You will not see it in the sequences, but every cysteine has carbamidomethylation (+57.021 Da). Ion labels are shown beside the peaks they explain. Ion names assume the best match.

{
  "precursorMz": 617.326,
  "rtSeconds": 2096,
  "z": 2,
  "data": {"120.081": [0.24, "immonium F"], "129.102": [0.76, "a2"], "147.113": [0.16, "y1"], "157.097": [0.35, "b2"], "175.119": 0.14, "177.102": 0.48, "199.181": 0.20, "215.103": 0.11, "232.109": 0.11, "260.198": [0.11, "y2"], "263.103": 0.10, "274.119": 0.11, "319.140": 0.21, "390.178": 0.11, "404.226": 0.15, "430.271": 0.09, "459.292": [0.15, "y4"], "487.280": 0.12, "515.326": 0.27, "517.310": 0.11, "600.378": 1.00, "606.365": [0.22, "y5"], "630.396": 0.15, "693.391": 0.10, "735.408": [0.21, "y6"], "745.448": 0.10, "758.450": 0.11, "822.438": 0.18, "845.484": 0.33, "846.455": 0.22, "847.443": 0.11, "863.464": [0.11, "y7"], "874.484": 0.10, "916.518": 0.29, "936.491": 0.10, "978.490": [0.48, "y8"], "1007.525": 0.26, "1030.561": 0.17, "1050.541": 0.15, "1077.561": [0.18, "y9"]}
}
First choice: GVVDQEFAQLK
Posterior probability: 99%
Not ruled out: none
Molecular formula: C55H88N14O18
Intensity explained: 34%
Backbone bonds with an ion: 8 of 10
Order not shown by the fragments: G1-V2, A8-Q9

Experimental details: The digesting enzyme was trypsin. The peptide ions were fragmented by HCD; the mass spectrometer was LTQ Orbitrap Elite.